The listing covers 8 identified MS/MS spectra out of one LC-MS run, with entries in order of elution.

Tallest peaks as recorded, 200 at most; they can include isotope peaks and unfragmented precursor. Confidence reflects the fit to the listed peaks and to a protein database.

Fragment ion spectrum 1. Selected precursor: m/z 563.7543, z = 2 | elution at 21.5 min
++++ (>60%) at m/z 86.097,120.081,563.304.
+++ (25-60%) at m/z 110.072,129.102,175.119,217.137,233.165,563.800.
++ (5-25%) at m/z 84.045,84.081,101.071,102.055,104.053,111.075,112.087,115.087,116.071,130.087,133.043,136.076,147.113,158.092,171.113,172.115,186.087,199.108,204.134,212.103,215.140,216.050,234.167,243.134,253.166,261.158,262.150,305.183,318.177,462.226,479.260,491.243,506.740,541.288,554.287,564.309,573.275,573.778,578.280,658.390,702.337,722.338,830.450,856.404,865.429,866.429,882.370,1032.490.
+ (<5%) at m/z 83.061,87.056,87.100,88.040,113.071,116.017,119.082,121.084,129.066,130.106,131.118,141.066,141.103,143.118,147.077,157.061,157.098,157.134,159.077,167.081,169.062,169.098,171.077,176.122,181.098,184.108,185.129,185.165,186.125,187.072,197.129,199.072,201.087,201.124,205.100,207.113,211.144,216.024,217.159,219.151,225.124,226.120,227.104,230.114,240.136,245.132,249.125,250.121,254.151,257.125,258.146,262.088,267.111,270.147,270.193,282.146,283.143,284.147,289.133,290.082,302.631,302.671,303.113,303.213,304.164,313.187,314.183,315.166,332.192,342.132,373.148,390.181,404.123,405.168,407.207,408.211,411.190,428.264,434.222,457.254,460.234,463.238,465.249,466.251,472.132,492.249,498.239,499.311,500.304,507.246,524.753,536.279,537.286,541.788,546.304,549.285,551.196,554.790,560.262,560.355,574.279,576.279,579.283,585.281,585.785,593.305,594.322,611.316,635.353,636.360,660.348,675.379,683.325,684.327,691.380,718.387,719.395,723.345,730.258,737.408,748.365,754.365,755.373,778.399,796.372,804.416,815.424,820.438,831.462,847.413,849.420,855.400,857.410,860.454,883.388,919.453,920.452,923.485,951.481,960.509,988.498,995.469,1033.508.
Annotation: 147.113 (y1 +K), 204.134 (y2 +G), 332.192 (y3 +Q), 479.260 (y4 +F), 240.136 (y4^2), 593.305 (y5 +N), 722.338 (y6 +E), 882.370 (y7 +C(+57.02)), 995.469 (y8 +L), 498.239 (y8^2), 245.132 (b2 +ML), 405.168 (b3 +C(+57.02)), 129.102 (y1-H2O), 130.087 (y1-NH3), 186.125 (y2-H2O), 314.183 (y3-H2O), 315.166 (y3-NH3), 462.226 (y4-NH3), 576.279 (y5-NH3), 217.137 (a2), 404.123 (internal C(+57.02)EN), 84.045 (E-H2O immonium), 84.081 (K-NH3 immonium), 86.097 (L/I immonium), 87.056 (N immonium), 101.071 (Q immonium), 102.055 (E immonium), 104.053 (M immonium), 120.081 (F immonium), 133.043 (C(cam) immonium), 87.100 (L/I immonium iso1), 121.084 (F immonium iso1), 130.106 (y1-H2O iso1), 723.345 (y6 iso1)
Proposed sequence: MLC(+57.02)ENFQGK
Match confidence: high
Also possible: nothing close
Probable second peptide in the scan: EGLELPEDEDEKKR (3+), giving 175.119 (y1), 187.072 (b2), 303.213 (y2), 560.355 (y4), 675.379 (y5), 804.416 (y6), 919.453 (y7)

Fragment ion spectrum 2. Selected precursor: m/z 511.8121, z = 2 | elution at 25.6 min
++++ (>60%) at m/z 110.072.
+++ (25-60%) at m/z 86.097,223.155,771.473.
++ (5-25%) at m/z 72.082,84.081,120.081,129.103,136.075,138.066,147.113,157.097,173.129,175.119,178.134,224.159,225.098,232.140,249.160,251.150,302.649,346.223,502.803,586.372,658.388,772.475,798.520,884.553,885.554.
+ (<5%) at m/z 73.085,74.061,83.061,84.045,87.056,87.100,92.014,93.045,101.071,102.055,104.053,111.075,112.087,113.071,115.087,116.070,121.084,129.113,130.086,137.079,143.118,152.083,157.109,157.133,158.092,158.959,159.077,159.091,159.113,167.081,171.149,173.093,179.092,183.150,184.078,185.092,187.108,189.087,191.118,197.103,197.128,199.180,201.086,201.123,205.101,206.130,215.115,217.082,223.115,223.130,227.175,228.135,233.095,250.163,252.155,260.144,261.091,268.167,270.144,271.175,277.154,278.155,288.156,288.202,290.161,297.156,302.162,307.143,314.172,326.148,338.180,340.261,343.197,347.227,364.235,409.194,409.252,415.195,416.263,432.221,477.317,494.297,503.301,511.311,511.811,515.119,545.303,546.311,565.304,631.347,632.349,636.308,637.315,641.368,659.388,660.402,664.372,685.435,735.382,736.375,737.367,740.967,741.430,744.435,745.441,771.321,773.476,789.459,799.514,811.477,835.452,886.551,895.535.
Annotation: 175.119 (y1 +R), 232.140 (y2 +G), 432.221 (y4 +AE), 545.303 (y5 +L), 658.388 (y6 +L), 771.473 (y7 +I), 884.553 (y8 +I), 251.150 (b2 +HI), 364.235 (b3 +I), 477.317 (b4 +L), 157.109 (y1-H2O), 158.092 (y1-NH3), 215.115 (y2-NH3), 415.195 (y4-NH3), 641.368 (y6-NH3), 346.223 (b3-H2O), 223.155 (a2), 502.803 (parent-NH3^2), 511.311 (parent^2), 173.093 (internal AE-CO), 199.180 (internal II-CO), 201.086 (internal AE), 227.175 (internal II), 314.172 (internal LAE), 340.261 (internal IIL), 84.045 (E-H2O immonium), 86.097 (L/I immonium), 102.055 (E immonium), 110.072 (H immonium), 112.087 (R-NH3 immonium), 129.113 (R immonium), 87.100 (L/I immonium iso1), 111.075 (H immonium iso1), 224.159 (a2 iso1), 252.155 (b2 iso1), 347.227 (b3-H2O iso1), 503.301 (parent-NH3^2 iso1), 511.811 (parent^2 iso1), 546.311 (y5 iso1), 659.388 (y6 iso1), 772.475 (y7 iso1), 773.476 (y7 iso2)
Proposed sequence: HIILLAEGR as its M+1 isotope
Match confidence: fairly high
Also possible: nothing close
Probable second peptide in the scan: HSLVGLQLR (2+), giving 225.098 (b2), 288.202 (y2), 338.180 (b3), 416.263 (y3), 685.435 (y6), 798.520 (y7), 885.554 (y8)

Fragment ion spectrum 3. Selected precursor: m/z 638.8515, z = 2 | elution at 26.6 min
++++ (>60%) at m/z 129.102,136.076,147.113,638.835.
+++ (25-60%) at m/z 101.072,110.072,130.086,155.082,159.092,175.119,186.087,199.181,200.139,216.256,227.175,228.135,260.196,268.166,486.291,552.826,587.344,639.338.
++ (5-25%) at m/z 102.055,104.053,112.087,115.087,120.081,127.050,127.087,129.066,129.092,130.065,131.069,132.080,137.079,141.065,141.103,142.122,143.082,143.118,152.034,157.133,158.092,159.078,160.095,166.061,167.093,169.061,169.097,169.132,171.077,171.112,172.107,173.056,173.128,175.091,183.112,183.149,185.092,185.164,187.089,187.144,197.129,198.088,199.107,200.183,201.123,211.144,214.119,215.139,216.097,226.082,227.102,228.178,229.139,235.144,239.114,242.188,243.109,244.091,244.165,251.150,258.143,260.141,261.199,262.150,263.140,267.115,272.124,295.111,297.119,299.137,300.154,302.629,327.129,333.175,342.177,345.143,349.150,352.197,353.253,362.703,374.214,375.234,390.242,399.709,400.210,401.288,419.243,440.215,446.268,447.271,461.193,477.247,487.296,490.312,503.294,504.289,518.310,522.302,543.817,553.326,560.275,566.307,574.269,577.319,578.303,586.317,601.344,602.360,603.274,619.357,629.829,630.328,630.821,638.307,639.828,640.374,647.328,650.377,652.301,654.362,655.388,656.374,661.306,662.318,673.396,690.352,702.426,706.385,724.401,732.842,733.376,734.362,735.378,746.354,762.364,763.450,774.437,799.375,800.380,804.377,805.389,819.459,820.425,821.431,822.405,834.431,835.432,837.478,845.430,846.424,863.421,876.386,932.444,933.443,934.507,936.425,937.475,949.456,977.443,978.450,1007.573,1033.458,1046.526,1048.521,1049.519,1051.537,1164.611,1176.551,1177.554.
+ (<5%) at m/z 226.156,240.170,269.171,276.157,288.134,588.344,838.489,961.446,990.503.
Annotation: 147.113 (y1 +K), 260.196 (y2 +L), 486.291 (y4 +PE), 587.344 (y5 +T), 724.401 (y6 +H), 362.703 (y6^2), 837.478 (y7 +L), 419.243 (y7^2), 1007.573 (y9 +GL), 504.289 (y9^2), 552.826 (y10^2 +P), 173.056 (b2 +GD), 327.129 (b4 +PG), 440.215 (b5 +L), 690.352 (b7 +LH), 129.102 (y1-H2O), 130.086 (y1-NH3), 242.188 (y2-H2O), 706.385 (y6-H2O), 819.459 (y7-H2O), 543.817 (y10-H2O^2), 601.344 (y11-H2O^2), 299.137 (a4), 268.166 (internal PGL), 352.197 (internal LHT), 518.310 (internal PGLLH), 619.357 (internal PGLLHT), 102.055 (E immonium), 110.072 (H immonium), 261.199 (y2 iso1), 269.171 (internal PGL iso1), 487.296 (y4 iso1), 553.326 (y10^2 iso1), 588.344 (y5 iso1)
Proposed sequence: GDPGLLHTPELK
Match confidence: high
Also possible: nothing close

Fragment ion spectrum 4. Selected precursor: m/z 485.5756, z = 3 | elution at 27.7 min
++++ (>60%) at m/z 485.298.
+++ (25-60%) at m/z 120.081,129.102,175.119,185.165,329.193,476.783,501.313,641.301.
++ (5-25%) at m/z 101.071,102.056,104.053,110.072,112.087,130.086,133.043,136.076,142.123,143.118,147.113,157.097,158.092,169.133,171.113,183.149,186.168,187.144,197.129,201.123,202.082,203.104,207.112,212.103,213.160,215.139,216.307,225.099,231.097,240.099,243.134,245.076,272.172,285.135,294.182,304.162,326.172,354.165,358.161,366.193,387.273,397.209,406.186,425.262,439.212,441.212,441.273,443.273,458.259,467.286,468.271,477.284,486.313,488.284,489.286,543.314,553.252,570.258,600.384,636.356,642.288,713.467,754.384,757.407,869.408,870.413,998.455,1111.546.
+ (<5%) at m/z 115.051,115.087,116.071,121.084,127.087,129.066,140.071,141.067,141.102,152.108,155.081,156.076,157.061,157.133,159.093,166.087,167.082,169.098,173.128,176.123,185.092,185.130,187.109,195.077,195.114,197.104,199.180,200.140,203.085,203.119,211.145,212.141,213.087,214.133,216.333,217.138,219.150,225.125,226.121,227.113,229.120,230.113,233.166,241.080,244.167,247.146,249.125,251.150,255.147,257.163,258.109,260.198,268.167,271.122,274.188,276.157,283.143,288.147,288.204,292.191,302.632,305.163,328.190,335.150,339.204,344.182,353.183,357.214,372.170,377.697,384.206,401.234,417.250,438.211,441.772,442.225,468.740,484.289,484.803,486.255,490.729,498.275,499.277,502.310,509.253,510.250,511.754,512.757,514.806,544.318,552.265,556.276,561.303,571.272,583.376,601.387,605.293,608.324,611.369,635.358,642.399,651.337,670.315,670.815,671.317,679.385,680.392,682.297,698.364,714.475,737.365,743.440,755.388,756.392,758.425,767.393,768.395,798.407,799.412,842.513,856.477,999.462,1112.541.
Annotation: 175.119 (y1 +R), 304.162 (y2 +E), 570.258 (y4 +EH), 641.301 (y5 +A), 754.384 (y6 +I), 377.697 (y6^2), 869.408 (y7 +D), 998.455 (y8 +E), 1111.546 (y9 +L), 556.276 (y9^2), 215.139 (b2 +IT), 344.182 (b3 +E), 158.092 (y1-NH3), 490.729 (y8-H2O^2), 197.129 (b2-H2O), 326.172 (b3-H2O), 187.144 (a2), 358.161 (internal LED), 102.056 (E immonium), 110.072 (H immonium), 112.087 (R-NH3 immonium), 176.123 (y1 iso1), 305.163 (y2 iso1), 755.388 (y6 iso1), 870.413 (y7 iso1), 999.462 (y8 iso1), 1112.541 (y9 iso1)
Proposed sequence: ITELEDIAEHER
Match confidence: high
Also possible: nothing close
Probable second peptide in the scan: QELVNLVR (2+), giving 258.109 (b2), 274.188 (y2), 387.273 (y3), 501.313 (y4), 600.384 (y5), 713.467 (y6), 842.513 (y7)

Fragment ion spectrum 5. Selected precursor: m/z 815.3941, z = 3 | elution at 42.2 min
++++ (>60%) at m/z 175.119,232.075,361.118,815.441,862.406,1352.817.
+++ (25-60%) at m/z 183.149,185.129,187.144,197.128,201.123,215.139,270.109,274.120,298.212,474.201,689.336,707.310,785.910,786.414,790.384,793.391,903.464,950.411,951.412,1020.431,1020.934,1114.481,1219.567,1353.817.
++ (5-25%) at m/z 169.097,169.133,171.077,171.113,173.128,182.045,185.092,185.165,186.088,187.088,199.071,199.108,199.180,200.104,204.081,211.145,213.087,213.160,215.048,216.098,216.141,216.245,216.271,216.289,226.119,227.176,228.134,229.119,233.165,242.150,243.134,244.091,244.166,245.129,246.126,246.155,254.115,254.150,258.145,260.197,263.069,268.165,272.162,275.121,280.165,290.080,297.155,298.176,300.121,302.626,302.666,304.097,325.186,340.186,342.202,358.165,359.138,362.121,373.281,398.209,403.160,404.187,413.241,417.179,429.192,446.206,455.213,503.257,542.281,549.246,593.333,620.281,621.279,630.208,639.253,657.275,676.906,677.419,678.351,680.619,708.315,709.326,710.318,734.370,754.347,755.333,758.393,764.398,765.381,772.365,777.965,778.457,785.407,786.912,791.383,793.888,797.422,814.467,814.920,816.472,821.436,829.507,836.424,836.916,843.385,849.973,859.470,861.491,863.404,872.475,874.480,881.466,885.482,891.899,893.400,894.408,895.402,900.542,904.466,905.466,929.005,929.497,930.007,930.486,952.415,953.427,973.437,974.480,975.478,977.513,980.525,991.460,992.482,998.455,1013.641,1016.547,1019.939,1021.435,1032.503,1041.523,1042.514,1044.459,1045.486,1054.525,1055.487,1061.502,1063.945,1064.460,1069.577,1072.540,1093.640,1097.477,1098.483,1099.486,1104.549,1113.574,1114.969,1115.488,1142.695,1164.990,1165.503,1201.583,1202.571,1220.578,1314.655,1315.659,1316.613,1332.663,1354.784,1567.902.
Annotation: 175.119 (y1 +R), 404.187 (y3 +ND), 503.257 (y4 +V), 689.336 (y5 +W), 790.384 (y6 +T), 903.464 (y7 +L), 1016.547 (y8 +I), 200.104 (b2 +QA), 772.365 (b9), 1113.574 (y9-H2O), 1201.583 (y10-NH3), 1316.613 (y11-NH3), 992.482 (y18-H2O^2), 270.109 (b3-NH3), 754.347 (b9-H2O), 755.333 (b9-NH3), 791.383 (y6 iso1), 904.466 (y7 iso1), 905.466 (y7 iso2)
Proposed sequence: QASGVGSNAPIEDSDILTWVNDR
Match confidence: fairly high
Also possible: nothing close

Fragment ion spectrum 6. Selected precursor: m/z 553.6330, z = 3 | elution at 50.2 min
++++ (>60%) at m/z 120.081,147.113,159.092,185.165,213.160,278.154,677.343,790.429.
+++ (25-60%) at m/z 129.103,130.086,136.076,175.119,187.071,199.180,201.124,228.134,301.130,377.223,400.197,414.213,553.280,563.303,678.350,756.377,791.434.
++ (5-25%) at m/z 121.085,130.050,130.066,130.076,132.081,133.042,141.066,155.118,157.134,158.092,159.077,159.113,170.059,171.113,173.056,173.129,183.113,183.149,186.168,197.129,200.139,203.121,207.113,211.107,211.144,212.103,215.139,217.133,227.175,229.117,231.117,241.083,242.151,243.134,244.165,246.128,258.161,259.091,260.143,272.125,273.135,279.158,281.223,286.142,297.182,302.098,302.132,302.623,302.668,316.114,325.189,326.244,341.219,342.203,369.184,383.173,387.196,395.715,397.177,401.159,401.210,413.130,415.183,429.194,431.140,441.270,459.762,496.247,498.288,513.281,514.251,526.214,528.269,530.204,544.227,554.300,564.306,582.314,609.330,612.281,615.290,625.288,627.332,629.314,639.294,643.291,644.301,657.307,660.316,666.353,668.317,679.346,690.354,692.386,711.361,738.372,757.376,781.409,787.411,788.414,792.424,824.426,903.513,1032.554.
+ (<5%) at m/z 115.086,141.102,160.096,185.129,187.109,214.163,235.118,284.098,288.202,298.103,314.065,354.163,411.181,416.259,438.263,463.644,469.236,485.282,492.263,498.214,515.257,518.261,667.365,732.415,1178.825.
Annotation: 147.113 (y1 +K), 278.154 (y2 +M), 377.223 (y3 +V), 563.303 (y4 +W), 677.343 (y5 +N), 790.429 (y6 +L), 395.715 (y6^2), 903.513 (y7 +L), 1032.554 (y8 +E), 213.160 (b2 +VL), 326.244 (b3 +L), 441.270 (b4 +D), 498.288 (b5 +G), 627.332 (b6 +E), 756.377 (b7 +E), 129.103 (y1-H2O), 130.086 (y1-NH3), 260.143 (y2-H2O), 660.316 (y5-NH3), 609.330 (b6-H2O), 738.372 (b7-H2O), 185.165 (a2), 286.142 (internal LDG), 298.103 (internal GEE-H2O), 302.098 (internal DGE), 316.114 (internal GEE), 341.219 (internal LLN), 342.203 (internal LLD), 400.197 (internal NWV), 414.213 (internal LNW), 415.183 (internal LDGE), 431.140 (internal DGEE), 513.281 (internal LNWV), 159.092 (W immonium), 160.096 (W immonium iso1), 186.168 (a2 iso1), 214.163 (b2 iso1), 279.158 (y2 iso1), 564.306 (y4 iso1), 678.350 (y5 iso1), 757.376 (b7 iso1), 791.434 (y6 iso1)
Proposed sequence: VLLDGEELLNWVMK
Match confidence: high
Also possible: nothing close

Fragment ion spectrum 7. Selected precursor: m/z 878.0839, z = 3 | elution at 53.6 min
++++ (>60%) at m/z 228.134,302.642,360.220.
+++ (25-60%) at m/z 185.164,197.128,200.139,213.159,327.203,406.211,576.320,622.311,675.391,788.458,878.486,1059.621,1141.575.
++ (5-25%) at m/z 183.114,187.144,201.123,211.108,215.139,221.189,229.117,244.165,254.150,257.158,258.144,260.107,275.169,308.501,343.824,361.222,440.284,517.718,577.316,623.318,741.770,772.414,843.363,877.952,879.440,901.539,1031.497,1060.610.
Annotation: 275.169 (y2 +QK), 406.211 (y3 +M), 576.320 (y5 +GL), 675.391 (y6 +V), 788.458 (y7 +I), 901.539 (y8 +L), 1059.621 (y10 +GT), 1031.497 (y19^2), 228.134 (b2 +VQ), 327.203 (b3 +V), 257.158 (y2-H2O), 258.144 (y2-NH3), 211.108 (b2-NH3), 200.139 (a2), 185.164 (internal IV-CO), 187.144 (internal TL-CO), 197.128 (internal TL-H2O), 201.123 (internal VE-CO), 213.159 (internal IV), 215.139 (internal TL), 229.117 (internal VE), 260.107 (internal MQ)
Proposed sequence: VQVEDADDDDDENLGTLIVGLMQK
Match confidence: fairly high
Also possible: nothing close

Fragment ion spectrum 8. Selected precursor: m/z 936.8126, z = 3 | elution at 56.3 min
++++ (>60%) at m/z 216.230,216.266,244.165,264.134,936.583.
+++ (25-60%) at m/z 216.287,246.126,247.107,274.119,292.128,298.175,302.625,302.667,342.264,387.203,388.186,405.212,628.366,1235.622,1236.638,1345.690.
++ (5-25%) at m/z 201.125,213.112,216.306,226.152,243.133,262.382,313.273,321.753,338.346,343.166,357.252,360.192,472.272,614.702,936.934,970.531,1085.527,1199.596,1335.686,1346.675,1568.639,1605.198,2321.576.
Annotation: 244.165 (y2 +PK), 357.252 (y3 +L), 472.272 (y4 +D), 628.366 (y6 +GV), 970.531 (y9 +DQV), 1085.527 (y10 +D), 1345.690 (y12 +FL), 292.128 (b2 +QY), 405.212 (b3 +L), 226.152 (y2-H2O), 274.119 (b2-H2O), 387.203 (b3-H2O), 388.186 (b3-NH3), 264.134 (a2)
Proposed sequence: QYLLEDIEETTKFLDDQVGVDLPK
Match confidence: fairly high
Also possible: nothing close

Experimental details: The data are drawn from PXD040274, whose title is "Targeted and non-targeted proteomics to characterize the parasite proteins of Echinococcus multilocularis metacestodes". Sample origin: Echinococcus multilocularis. Proteolytic enzyme: trypsin. Fragmented by HCD.